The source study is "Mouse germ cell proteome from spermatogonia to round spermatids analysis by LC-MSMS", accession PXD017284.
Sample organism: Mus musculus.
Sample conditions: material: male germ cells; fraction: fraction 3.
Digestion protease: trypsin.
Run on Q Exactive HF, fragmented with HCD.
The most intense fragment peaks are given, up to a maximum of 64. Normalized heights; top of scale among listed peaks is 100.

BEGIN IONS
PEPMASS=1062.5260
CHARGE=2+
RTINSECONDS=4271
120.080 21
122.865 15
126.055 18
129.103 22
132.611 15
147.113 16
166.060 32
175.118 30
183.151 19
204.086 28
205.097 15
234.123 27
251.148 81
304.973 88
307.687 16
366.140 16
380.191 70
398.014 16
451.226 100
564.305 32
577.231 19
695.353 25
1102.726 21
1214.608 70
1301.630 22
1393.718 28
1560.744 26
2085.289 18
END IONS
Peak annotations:
  147.113 y1
  1214.608 y10
  1301.630 y11
  1560.744 y13
  251.148 b2
  380.191 b3
  451.226 b4
  564.305 b5
  695.353 b6
  129.103 y1-H2O
  120.080 Imm-F
Call: IHEAIMQSPPIHDFDVFK
Posterior probability: 0.90
Runners-up: none
Elemental formula: C98H146N24O27S; Monoisotopic mass: 2123.0510 Da; Mass error: -6.4 ppm; Matched intensity: 54%; Backbone bonds with an ion: 8 of 17; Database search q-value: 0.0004; Protein's organism: Mus musculus; Precursor neutral mass: 2123.037 Da